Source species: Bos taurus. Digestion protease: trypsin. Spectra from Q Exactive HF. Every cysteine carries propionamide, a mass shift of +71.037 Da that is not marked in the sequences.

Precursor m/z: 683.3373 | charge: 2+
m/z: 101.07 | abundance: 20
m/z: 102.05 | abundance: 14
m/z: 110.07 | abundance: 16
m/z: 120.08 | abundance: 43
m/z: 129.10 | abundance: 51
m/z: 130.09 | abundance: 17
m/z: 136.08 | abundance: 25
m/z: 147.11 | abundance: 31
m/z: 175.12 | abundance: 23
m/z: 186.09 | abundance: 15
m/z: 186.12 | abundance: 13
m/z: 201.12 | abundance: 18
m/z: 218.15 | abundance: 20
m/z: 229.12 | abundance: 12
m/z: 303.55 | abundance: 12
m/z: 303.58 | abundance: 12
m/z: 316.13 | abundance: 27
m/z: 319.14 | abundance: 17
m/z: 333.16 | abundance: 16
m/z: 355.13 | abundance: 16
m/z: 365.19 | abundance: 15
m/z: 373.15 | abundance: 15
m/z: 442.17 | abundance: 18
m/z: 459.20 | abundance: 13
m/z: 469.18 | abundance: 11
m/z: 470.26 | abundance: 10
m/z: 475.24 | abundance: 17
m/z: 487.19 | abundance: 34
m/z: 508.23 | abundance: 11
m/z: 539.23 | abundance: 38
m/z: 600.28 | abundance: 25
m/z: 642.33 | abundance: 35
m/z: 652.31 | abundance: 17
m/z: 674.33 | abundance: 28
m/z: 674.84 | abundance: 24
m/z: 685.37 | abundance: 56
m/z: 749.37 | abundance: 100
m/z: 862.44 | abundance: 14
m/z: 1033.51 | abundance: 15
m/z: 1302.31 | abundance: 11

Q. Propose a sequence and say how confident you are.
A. QGFGNLPICM[+15.9949]AK - almost certain

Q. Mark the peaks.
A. 101.07 = a1, 120.08 = imm F, 129.10 = y1-H2O, 130.09 = y1-NH3, 147.11 = y1, 186.09 = b2, 201.12 = y2-NH3, 218.15 = y2, 316.13 = b3-NH3, 319.14 = int. FGN, 333.16 = b3, 365.19 = y3, 373.15 = b4-NH3, 475.24 = y4-CH4SO, 487.19 = b5-NH3, 539.23 = y4, 600.28 = b6-NH3, 652.31 = y5, 674.33 = precursor-H2O++, 685.37 = y6-CH4SO, 749.37 = y6, 862.44 = y7, 1033.51 = y9

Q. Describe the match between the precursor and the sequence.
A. The m/z calculates to 683.3363, so the error is +1.4 ppm.

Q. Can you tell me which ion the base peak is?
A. Assignment for m/z 749.37: y6, i.e. the last 6 residues (PICMAK), charge 1+.

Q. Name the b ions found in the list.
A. b2 and b3.